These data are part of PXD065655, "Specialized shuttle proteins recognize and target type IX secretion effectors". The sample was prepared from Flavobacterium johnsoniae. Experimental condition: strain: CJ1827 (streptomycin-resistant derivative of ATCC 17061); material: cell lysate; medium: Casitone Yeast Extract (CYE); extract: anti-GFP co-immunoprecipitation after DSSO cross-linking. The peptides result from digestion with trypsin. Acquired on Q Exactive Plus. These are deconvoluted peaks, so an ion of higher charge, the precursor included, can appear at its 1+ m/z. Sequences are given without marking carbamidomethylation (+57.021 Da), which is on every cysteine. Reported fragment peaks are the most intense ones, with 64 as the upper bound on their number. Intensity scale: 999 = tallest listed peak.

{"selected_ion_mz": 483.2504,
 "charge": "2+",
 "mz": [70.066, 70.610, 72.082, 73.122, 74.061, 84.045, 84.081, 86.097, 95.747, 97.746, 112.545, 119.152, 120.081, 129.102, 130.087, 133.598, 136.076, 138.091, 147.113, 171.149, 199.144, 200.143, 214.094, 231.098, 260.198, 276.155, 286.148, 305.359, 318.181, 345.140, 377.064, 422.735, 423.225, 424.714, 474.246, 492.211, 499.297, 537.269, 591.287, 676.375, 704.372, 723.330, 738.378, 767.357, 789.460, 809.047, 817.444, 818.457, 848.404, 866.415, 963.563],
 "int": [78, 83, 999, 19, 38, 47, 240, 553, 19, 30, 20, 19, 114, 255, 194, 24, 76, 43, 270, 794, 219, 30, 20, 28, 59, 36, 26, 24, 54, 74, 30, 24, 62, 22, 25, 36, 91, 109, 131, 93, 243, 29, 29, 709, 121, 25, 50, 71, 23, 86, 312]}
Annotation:
  72.082 imm V
  74.061 imm T
  84.045 imm E-H2O
  84.081 imm K-NH3
  120.081 imm F
  129.102 y1-H2O
  130.087 y1-NH3
  147.113 y1
  171.149 a2
  199.144 b2
  231.098 internal TE
  276.155 y2
  345.140 internal TEN
  423.225 y3
  424.714 y7-H2O²⁺
  474.246 parent-H2O²⁺
  492.211 internal TENF
  537.269 y4
  767.357 y6
Peptide call: VVTENFEK
Confidence: 99%
Theoretical neutral mass: 964.4866 Da
Intensity explained: 63%
Backbone bonds with an ion: 5 of 7
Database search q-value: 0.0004
From protein: TraB/GumN family protein (Fjoh_2163, A5FHX9)
Taxon: Flavobacterium johnsoniae
Residues the ladder does not order: T3-E4